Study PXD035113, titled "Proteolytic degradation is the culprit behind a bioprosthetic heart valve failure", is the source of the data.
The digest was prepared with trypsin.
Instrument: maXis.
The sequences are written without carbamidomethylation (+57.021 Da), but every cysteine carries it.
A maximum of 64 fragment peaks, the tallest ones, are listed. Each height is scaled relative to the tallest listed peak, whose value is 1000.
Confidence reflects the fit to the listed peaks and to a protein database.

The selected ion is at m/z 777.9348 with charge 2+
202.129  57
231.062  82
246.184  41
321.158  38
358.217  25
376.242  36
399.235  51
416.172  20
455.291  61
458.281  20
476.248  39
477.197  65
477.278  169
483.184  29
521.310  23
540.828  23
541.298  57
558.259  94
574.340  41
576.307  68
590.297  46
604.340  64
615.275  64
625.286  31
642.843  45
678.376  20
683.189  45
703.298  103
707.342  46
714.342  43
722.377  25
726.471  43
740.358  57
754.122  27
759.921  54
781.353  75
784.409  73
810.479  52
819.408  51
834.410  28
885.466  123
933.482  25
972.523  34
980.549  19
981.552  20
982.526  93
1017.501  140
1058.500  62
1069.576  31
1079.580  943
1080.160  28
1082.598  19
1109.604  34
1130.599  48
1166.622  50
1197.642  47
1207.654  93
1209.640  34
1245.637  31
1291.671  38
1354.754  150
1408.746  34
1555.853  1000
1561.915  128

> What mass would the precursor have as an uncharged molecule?
1553.855 Da, where the mass equals 2 times (m/z − 1.00728).

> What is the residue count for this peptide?
Residues: 13.

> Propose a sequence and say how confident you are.
SIFKPFIFVDDVK (almost certain)

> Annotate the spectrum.
246.184: y2
722.377: y6
982.526: y8
1079.580: y9
1207.654: y10
604.340: y10++
1354.754: y11
980.549: b8
1408.746: b12
458.281: b4-H2O
1291.671: b11-H2O
477.197: int(FVDD)
981.552: b8 M+1

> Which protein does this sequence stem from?
Secernin-1 (SCRN1, Q12765), residues 303 to 315.